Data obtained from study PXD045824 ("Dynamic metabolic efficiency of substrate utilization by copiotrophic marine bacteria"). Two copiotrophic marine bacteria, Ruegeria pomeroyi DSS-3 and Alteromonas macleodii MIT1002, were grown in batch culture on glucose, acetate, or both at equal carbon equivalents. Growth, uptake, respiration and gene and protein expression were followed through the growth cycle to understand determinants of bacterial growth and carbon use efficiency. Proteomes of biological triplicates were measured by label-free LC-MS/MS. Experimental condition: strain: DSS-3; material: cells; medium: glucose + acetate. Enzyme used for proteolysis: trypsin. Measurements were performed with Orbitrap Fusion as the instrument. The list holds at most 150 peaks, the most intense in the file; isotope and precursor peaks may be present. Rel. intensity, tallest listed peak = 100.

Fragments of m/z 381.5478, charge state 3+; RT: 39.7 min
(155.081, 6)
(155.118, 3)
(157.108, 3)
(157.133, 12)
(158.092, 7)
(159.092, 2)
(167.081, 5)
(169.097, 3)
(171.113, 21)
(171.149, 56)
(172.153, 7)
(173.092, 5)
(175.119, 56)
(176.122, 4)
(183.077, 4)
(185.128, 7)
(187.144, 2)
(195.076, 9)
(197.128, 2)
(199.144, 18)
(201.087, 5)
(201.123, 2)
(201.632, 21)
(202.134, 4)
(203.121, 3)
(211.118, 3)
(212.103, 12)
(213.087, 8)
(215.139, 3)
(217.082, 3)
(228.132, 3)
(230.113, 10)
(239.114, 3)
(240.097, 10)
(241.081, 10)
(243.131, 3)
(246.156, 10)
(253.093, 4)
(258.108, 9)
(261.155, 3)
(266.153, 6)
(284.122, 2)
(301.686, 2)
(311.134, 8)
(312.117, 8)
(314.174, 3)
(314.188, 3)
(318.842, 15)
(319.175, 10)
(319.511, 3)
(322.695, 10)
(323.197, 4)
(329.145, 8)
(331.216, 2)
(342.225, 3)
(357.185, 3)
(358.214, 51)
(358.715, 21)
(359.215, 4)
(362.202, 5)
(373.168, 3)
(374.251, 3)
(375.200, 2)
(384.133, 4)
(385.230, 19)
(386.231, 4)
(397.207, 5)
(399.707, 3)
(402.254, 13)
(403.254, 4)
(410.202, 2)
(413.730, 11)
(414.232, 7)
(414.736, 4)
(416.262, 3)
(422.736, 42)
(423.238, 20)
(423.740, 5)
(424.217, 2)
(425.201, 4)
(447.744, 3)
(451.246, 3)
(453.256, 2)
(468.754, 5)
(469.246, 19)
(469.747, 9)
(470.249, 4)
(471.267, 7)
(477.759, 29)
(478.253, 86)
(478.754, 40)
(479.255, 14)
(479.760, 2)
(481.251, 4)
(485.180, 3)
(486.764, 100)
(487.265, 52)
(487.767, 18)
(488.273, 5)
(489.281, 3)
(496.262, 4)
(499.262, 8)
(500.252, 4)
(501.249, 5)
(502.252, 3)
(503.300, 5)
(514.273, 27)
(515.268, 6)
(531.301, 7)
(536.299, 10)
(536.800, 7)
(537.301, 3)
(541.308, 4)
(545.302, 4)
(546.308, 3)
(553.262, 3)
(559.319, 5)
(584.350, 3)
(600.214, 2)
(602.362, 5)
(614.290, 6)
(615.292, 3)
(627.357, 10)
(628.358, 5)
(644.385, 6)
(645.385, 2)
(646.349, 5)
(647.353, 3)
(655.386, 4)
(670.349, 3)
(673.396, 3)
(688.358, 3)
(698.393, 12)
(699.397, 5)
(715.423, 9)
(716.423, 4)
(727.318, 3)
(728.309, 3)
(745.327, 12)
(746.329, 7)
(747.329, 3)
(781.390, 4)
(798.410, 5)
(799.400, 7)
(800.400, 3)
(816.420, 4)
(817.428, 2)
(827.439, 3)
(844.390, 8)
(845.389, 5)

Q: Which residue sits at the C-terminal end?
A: R, that is, arginine.

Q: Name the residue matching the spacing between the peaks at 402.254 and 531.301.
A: The spacing of 129.047 matches glutamate (E), whose residue mass is 129.043.

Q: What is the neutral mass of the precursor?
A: 1141.622 Da. Working: subtract the proton mass 1.00728 from the m/z, then multiply by 3.

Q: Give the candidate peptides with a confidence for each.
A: AVQEALEARR
Estimated confidence: almost certain

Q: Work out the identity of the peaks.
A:
- y(8)^2, 486.764
- y(8)-NH3^2, 478.253
- y(1), 175.119
- y(8)^2 iso1, 487.265
- y(6)^2, 358.214
- y(7)^2, 422.736
- y(8)-NH3^2 iso1, 478.754
- y(8)-H2O^2, 477.759
- y(4)-NH3, 514.273
- y(6)^2 iso1, 358.715
- b(2), 171.113
- y(3)^2, 201.632
- y(7)^2 iso1, 423.238
- y(3)-NH3, 385.230
- y(8)^2 iso2, 487.767
- y(8)-NH3^2 iso2, 479.255
- y(3), 402.254
- internal AL-CO, 157.133
- y(6)-NH3, 698.393
- y(7)-H2O^2, 413.730
- y(5)^2, 322.695
- internal QE-H2O, 240.097
- internal QE-CO, 230.113
- y(5)-NH3, 627.357
- y(9)^2, 536.299
- internal QE, 258.108
- y(6), 715.423
- internal QEA-H2O, 311.134
- internal QEA, 329.145
- y(4), 531.301
- y(7)-H2O^2 iso1, 414.232
- y(1)-NH3, 158.092
- internal AL, 185.128
- y(9)^2 iso1, 536.800
- y(5), 644.385
- y(4)^2, 266.153
- y(6)-NH3 iso1, 699.397
- internal EA, 201.087
- internal EA-CO, 173.092
- y(7)^2 iso2, 423.740
- y(5)-NH3 iso1, 628.358
- y(8)^2 iso3, 488.273
- y(1) iso1, 176.122
- y(6)^2 iso2, 359.215
- y(7)-H2O^2 iso2, 414.736
- y(3)^2 iso1, 202.134
- y(3)-NH3 iso1, 386.231
- y(6) iso1, 716.423
- y(3) iso1, 403.254
- internal EA-H2O, 183.077
- y(5)^2 iso1, 323.197
- internal VQ, 228.132
- y(1)-H2O, 157.108
- y(7)-NH3, 827.439
- internal EAR, 357.185
- y(9)^2 iso2, 537.301
- b(4)-H2O, 410.202
- y(8)-NH3^2 iso3, 479.760
- y(2), 331.216
- y(5) iso1, 645.385
Probably co-isolated: VVVVMDHTNK (3+), giving b(2) 199.144, y(2) 261.155, y(3) 362.202, y(4) 499.262, y(5) 614.290, y(6) 745.327